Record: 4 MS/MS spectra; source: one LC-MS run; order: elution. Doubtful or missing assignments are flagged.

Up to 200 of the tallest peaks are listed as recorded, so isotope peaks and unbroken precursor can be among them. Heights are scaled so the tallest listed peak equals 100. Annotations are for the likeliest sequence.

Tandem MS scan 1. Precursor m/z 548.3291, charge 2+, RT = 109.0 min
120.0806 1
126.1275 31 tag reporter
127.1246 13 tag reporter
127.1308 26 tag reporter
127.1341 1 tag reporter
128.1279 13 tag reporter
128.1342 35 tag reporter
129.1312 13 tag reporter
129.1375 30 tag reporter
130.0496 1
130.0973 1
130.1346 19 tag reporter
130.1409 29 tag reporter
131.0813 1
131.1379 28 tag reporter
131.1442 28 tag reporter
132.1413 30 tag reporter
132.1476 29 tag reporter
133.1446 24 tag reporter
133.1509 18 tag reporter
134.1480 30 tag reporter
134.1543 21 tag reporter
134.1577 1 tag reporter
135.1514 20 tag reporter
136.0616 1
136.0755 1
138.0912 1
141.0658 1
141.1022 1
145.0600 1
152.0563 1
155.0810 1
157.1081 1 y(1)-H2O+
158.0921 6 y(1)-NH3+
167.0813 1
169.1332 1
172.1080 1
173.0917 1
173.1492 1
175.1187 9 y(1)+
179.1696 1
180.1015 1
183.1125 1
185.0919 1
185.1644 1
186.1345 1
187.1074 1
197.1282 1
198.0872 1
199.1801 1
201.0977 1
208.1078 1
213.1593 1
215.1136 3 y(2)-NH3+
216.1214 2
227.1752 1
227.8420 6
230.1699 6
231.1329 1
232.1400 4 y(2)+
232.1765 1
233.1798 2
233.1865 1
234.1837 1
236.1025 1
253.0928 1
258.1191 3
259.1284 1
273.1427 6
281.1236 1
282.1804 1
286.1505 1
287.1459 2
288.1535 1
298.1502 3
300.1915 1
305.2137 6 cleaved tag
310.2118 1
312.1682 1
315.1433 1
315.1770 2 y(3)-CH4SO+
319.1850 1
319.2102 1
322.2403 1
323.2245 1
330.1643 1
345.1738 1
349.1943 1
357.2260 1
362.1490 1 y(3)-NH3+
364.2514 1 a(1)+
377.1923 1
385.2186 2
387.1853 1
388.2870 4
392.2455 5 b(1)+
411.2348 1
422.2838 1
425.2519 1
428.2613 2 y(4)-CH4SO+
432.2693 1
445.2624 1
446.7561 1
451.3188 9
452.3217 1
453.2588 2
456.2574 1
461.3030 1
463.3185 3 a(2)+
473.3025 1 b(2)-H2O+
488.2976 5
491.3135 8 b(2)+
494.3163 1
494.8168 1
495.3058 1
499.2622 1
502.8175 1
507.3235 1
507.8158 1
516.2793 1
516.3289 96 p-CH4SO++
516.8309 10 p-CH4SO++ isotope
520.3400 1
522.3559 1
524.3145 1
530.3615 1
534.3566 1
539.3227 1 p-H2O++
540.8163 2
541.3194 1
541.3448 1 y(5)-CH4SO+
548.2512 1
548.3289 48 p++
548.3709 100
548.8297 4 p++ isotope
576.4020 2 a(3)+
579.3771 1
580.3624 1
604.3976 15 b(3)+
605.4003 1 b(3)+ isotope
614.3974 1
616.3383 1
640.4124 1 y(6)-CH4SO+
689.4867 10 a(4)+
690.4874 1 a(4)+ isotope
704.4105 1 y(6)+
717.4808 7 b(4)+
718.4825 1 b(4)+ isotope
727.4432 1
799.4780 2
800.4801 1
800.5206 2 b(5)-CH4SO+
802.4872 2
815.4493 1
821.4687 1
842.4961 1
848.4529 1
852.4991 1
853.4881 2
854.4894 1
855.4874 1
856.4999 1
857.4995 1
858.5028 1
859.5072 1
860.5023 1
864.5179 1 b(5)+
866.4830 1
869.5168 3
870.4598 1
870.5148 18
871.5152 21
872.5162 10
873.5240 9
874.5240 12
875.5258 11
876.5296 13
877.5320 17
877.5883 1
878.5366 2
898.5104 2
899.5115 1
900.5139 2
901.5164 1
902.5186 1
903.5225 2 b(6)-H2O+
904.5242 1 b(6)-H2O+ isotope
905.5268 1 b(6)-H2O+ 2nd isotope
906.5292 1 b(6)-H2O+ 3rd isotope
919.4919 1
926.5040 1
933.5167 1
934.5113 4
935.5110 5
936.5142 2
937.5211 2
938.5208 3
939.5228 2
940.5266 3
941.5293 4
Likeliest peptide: [TMTpro]-SVLIM[Oxidation]GR - firm, 99%
Mass error: -0.6 ppm

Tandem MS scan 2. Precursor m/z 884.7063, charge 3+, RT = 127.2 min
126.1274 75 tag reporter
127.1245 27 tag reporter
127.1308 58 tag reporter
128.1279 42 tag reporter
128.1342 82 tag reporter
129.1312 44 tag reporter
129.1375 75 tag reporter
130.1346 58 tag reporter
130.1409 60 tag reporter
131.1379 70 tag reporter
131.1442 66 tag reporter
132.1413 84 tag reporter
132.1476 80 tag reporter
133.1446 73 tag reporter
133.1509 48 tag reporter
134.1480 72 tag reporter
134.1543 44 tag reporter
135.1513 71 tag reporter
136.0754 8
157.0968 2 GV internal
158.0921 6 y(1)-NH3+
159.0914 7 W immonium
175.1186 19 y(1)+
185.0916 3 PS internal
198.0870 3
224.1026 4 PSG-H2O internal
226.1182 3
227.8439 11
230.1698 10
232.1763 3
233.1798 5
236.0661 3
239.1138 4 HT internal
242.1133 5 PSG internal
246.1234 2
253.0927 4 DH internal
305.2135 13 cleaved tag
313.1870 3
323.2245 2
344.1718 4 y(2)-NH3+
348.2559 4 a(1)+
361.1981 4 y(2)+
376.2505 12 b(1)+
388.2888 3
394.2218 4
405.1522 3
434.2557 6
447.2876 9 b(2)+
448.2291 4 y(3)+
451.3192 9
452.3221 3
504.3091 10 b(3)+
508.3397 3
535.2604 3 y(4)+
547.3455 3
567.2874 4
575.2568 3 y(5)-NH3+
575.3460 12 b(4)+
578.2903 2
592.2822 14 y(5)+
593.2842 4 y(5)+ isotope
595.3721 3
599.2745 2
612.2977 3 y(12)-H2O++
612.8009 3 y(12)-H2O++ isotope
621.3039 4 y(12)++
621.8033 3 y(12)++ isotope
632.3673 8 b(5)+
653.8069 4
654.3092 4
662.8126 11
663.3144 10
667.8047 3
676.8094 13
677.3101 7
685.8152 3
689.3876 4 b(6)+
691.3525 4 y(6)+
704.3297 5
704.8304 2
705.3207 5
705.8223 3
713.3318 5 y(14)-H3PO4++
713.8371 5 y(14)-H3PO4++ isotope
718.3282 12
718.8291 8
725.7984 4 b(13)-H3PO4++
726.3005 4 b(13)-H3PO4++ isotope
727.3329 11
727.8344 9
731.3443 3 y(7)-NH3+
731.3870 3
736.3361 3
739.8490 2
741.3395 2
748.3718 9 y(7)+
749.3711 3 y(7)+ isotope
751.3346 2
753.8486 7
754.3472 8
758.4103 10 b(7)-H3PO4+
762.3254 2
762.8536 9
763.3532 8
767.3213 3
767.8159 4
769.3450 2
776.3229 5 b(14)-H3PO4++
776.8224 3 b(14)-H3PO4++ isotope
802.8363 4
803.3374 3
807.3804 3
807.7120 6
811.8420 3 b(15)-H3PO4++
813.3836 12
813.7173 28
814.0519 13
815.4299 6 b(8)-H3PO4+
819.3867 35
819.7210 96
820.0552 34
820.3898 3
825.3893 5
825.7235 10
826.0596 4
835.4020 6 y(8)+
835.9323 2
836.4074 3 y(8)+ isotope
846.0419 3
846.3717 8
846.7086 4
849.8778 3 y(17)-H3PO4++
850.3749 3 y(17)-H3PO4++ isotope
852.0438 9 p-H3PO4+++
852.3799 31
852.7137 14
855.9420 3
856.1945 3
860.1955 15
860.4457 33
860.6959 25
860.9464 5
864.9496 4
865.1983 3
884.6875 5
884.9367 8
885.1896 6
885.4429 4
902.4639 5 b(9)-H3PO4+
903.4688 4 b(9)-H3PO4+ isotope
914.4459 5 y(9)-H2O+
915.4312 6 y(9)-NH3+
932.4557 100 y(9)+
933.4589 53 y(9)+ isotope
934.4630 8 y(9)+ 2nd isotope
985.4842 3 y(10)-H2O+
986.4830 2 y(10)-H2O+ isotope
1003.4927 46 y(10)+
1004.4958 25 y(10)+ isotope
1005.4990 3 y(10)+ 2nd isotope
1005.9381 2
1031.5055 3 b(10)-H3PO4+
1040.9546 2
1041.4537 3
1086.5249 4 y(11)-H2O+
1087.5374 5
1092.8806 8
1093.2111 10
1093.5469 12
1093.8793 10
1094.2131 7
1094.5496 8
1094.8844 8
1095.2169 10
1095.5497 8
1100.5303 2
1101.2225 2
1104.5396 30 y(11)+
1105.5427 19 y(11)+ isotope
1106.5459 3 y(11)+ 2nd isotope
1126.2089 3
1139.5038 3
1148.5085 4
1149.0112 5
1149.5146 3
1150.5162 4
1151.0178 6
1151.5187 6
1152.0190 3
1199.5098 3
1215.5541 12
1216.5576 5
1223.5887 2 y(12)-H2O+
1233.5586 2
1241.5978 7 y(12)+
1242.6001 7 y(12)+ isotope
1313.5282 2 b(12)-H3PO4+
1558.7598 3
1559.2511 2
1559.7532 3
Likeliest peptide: [TMTpro]-AAGAGGS[Phospho]GSES[Phospho]DHTAPSGVGSSWR - good, 90%; alternatively [TMTpro]-AAGAGGSGS[Phospho]ES[Phospho]DHTAPSGVGSSWR - speculative, 5%
The fragments leave the site open.
Mass error: -0.2 ppm

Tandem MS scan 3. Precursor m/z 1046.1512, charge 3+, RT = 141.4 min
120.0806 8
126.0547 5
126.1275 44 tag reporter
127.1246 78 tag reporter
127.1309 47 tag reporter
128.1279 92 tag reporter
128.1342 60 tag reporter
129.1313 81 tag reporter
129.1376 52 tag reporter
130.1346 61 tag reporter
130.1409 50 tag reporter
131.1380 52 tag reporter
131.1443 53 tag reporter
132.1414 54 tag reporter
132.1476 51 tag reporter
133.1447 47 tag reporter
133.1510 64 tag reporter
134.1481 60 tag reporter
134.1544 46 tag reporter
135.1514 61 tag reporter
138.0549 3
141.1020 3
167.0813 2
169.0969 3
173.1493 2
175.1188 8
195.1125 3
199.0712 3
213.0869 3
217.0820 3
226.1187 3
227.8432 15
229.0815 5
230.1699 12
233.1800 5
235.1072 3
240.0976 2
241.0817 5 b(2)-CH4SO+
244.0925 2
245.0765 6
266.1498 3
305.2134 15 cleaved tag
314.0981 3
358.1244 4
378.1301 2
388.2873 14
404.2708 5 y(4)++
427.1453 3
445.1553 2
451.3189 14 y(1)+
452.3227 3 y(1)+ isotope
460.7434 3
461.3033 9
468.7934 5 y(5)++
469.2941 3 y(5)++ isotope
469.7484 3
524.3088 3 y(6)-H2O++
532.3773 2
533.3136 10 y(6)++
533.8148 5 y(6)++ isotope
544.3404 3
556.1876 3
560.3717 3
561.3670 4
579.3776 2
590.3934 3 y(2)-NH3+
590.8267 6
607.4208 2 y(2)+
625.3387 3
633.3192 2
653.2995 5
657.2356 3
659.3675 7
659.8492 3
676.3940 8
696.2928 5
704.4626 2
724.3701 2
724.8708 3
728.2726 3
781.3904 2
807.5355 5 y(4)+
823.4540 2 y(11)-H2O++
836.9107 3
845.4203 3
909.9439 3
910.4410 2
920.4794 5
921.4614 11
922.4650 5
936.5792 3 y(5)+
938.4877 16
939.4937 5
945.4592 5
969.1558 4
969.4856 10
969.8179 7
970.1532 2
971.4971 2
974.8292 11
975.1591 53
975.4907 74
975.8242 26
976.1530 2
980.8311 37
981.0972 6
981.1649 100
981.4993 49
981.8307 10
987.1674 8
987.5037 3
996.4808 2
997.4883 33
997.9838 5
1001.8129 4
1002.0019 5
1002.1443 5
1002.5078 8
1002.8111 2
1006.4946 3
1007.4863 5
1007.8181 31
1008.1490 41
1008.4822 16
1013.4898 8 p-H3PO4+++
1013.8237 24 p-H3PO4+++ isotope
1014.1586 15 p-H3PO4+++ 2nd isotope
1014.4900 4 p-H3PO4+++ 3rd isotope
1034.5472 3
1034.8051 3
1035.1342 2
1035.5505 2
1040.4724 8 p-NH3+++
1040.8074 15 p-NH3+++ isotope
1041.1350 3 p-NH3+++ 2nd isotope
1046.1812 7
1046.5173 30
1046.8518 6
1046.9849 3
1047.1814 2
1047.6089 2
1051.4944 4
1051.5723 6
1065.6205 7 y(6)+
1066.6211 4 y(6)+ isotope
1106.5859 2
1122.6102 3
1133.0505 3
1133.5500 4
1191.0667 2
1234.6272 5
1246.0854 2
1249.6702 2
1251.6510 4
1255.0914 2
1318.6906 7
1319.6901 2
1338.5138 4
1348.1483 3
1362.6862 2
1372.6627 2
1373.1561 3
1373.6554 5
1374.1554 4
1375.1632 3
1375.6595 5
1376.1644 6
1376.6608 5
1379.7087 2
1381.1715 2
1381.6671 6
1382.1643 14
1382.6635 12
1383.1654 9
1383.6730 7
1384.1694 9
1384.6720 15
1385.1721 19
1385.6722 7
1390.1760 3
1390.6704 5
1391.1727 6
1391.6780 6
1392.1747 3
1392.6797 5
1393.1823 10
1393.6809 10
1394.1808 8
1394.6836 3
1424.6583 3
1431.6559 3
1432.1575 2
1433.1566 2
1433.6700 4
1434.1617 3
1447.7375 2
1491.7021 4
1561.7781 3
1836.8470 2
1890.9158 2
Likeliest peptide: [Acetyl]-M[Oxidation]DMEVLGQEQS[Phospho]SEQLDLEEISRK[TMTpro] - speculative, 20%; alternatively [Acetyl]-MDM[Oxidation]EVLGQEQS[Phospho]SEQLDLEEISRK[TMTpro] - speculative, 20%; alternatively [Acetyl]-MDM[Oxidation]EVLGQEQSS[Phospho]EQLDLEEISRK[TMTpro] - speculative, 15%
The fragments leave the site open.

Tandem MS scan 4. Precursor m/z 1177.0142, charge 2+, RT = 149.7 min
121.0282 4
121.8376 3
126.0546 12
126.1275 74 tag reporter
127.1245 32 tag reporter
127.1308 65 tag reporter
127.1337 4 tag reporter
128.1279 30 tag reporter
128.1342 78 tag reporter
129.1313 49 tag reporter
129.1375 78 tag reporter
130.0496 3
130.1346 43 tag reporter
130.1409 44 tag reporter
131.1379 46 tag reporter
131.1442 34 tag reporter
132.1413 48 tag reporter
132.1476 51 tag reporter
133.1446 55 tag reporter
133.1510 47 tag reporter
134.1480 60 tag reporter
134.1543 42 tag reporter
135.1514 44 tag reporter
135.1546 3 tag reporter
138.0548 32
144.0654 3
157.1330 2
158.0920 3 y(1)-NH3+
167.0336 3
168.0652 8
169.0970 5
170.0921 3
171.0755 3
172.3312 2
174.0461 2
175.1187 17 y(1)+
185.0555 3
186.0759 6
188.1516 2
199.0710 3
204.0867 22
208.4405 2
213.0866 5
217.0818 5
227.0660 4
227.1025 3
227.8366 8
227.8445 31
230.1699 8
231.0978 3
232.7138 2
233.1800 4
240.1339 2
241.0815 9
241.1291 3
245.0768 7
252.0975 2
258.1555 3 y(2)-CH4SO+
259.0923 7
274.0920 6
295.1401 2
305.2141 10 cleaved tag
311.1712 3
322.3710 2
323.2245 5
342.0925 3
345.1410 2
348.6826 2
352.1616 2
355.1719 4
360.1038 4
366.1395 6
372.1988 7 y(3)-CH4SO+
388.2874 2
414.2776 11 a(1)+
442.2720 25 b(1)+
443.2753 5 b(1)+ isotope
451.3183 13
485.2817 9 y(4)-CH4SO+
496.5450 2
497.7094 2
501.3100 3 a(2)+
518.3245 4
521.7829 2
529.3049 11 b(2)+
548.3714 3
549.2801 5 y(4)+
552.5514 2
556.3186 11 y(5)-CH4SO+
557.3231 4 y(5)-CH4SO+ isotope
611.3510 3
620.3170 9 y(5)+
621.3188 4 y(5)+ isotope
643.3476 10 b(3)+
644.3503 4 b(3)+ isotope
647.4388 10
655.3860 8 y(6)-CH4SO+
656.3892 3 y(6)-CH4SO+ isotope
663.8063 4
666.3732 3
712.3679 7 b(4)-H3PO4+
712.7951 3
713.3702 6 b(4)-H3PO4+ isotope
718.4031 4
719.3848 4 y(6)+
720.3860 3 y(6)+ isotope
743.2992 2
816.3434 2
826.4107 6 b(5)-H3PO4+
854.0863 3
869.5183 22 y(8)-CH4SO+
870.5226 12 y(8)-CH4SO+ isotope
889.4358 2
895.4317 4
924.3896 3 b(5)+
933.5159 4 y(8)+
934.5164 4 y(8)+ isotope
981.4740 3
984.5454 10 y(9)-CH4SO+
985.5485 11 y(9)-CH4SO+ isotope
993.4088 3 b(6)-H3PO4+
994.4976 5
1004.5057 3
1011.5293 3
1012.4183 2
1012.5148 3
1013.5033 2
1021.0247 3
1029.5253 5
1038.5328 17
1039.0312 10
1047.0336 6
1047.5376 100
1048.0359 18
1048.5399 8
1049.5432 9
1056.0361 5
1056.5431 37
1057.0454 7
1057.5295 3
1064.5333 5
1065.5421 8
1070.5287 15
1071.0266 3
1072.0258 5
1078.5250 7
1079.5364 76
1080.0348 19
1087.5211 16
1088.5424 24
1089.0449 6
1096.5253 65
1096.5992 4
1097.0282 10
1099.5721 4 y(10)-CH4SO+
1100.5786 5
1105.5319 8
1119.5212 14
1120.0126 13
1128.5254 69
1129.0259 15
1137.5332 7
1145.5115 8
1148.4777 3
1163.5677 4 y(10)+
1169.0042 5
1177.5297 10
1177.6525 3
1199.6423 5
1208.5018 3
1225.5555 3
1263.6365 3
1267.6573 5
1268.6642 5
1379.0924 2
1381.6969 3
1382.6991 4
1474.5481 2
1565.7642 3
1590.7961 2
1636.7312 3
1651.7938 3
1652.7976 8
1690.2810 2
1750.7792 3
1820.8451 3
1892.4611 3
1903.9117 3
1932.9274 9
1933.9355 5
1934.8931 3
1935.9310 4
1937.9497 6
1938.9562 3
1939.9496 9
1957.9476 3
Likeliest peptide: [TMTpro]-HSNS[Phospho]NS[Phospho]VDDTIVALNM[Oxidation]R - good, 90%
Mass error: -0.2 ppm

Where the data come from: Biological source: Homo sapiens. Experimental condition: method: TMTpro 18-plex, Orbitrap HCD MS2. Proteins were digested with trypsin. Spectra were acquired by HCD fragmentation.